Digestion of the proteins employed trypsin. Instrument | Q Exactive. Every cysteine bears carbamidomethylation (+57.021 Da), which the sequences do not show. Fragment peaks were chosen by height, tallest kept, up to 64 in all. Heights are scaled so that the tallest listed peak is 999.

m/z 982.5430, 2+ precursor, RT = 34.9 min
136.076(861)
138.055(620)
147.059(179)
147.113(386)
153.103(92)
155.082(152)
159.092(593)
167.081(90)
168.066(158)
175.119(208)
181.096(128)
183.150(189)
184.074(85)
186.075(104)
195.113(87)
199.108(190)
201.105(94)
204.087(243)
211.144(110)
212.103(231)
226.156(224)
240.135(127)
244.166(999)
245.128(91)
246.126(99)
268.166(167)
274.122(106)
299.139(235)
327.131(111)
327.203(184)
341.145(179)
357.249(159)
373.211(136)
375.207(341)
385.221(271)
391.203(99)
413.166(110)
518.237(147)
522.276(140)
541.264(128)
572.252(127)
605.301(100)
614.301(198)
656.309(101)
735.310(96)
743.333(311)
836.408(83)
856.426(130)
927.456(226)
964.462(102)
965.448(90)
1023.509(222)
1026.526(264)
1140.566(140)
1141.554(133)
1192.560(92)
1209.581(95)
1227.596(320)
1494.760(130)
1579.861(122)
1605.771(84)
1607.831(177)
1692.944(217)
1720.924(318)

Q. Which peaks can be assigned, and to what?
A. 147.113 y(1)+ | 226.156 y(2)-H2O+ | 244.166 y(2)+ | 268.166 int(PIG) | 357.249 y(3)+ | 385.221 b(3)+ | 605.301 b(11)-H2O++ | 614.301 b(11)++ | 743.333 b(6)+ | 856.426 b(7)+ | 927.456 b(8)+ | 1026.526 b(9)+ | 1140.566 b(10)+ | 1209.581 b(11)-H2O+ | 1227.596 b(11)+ | 1494.760 b(14)+ | 1579.861 y(15)+ | 1607.831 b(15)+ | 1720.924 b(16)+

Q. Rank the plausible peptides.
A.
1) RLDNEDIAVNSPIGLLPK [very strong, 99%]

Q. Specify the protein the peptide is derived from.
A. phosphoenolpyruvate carboxykinase (GTP) (M513_02015, A0A085MIT4), residues 576 to 593.